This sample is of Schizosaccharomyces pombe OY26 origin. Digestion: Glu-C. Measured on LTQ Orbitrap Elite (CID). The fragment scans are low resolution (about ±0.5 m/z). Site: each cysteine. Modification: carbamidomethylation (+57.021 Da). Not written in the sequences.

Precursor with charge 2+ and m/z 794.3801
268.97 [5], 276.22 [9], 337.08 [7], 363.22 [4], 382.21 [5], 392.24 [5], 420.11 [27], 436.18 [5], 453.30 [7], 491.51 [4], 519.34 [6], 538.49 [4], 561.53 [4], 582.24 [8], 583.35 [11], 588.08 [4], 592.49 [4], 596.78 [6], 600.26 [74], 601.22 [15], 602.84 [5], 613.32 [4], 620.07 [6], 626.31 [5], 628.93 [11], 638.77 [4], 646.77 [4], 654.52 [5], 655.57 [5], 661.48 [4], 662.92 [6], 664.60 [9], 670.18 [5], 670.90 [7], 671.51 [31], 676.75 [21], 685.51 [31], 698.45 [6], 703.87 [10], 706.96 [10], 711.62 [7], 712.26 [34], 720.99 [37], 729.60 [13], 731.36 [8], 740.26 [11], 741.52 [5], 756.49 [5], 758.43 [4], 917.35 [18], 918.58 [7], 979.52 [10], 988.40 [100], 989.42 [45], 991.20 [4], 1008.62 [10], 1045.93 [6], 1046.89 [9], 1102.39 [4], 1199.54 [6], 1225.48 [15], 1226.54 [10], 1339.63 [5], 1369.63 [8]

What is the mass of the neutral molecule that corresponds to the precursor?
The value is 1586.746 Da, the product of (m/z − 1.00728) and 2.

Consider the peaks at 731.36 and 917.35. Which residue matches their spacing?
Peak-to-peak difference 185.99; matches tryptophan (W), residue mass 186.08.

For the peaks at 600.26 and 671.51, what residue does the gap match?
The peaks are 71.25 apart, matching alanine (A) with residue mass 71.04.

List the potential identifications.
TFNPDRWAPNGLAE
Conf.: confident

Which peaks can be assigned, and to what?
363.22 = b3; 582.24 = y6-18; 600.26 = y6; 601.22 = y6 M+1; 613.32 = y11^2; 628.93 = b11^2; 671.51 = y7; 685.51 = b12^2; 720.99 = b13^2; 731.36 = b6; 917.35 = b7; 988.40 = b8; 989.42 = b8 M+1; 1199.54 = b10; 1225.48 = y11; 1226.54 = y11 M+1; 1339.63 = y12; 1369.63 = b12

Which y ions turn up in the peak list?
y6, y7, y11 and y12.

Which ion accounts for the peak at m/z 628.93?
Identity of m/z 628.93: b11^2 - the first 11 residues (TFNPDRWAPNG), charge 2+.

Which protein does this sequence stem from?
C-22 sterol desaturase ERG5 (erg5, O13820), residues 432 to 445.